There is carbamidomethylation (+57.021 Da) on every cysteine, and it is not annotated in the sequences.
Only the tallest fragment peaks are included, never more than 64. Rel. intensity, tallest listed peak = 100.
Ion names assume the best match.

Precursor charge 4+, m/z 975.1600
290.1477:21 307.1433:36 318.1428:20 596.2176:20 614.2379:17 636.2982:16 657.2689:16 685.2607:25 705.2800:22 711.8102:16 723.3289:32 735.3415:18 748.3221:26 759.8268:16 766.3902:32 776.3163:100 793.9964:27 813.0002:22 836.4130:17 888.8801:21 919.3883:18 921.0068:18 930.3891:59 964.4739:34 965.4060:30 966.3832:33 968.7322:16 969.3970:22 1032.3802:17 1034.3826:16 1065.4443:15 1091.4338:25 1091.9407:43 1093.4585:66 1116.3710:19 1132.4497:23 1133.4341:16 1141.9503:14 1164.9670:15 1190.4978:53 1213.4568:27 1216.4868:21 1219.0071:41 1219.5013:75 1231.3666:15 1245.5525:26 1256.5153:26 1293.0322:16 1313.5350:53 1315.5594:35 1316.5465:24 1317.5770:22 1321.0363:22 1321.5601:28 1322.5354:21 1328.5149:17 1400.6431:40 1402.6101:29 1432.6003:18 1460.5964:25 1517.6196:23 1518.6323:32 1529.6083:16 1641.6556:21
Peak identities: 636.2982 y5, 723.3289 y6 +S, 836.4130 y7 +L, 964.4739 y9 +GA, 1091.4338 y19++, 1141.9503 y20++ +T, 1190.4978 y21++ +P, 793.9964 y21+++, 1219.0071 y22++ +G, 813.0002 y22+++, 1321.0363 y24++ +GF, 705.2800 b5, 776.3163 b6 +A, 930.3891 b8 +PG, 1093.4585 b9 +Y, 1256.5153 b10 +Y, 1313.5350 b11 +G, 657.2689 b11++, 1460.5964 b12 +F, 1517.6196 b13 +G, 1133.4341 y20-NH3++, 748.3221 a6, 1432.6003 a12, 318.1428 internal-PGY, 1091.9407 y19++ M+1, 1219.5013 y22++ M+1, 1518.6323 b13 M+1
First choice: RCDLCAPGYYGFGPTGCQACQCSHEGALSSLCEK isolated at M+1 (confidence 0.90)
Modifications: only the fixed ones; Elemental formula: C159H242N48O55S6; Monoisotopic mass: 3895.5939 Da; Share of listed intensity explained: 53%; Taxon: Homo sapiens

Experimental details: Sample: Homo sapiens. Experimental condition: material: saphenous vein tissue; clinical group: normal saphenous vein; extract: 4 M guanidine hydrochloride extract. Cleavage enzyme: trypsin. Fragmentation = HCD.